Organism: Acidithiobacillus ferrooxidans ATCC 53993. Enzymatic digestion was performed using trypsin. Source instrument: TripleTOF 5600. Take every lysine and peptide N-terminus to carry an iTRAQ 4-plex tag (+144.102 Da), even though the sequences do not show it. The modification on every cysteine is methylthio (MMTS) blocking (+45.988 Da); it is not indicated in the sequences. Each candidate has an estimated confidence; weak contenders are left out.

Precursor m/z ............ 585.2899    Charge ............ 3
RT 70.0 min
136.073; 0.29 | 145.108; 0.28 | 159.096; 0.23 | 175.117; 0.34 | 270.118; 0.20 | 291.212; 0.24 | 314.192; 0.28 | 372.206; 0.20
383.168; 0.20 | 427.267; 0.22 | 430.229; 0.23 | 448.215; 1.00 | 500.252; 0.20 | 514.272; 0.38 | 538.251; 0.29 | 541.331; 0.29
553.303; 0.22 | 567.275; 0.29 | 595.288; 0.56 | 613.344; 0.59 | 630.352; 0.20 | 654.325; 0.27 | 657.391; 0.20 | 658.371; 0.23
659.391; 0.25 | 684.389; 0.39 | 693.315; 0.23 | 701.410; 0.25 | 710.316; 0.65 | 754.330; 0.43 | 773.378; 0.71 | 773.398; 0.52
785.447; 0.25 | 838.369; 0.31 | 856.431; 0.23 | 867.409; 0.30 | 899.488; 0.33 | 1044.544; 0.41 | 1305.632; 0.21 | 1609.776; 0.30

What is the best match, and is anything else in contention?
STDFDQNTAWIRR, 99%

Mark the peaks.
b3 448.215
b5 710.316
b4 595.288
y5-NH3 684.389
y8-NH3++ 514.272
y1 175.117
y7-NH3 899.488
b6 838.369
tag ion 145.108
y2-NH3 314.192
y6-NH3 785.447
y5 701.410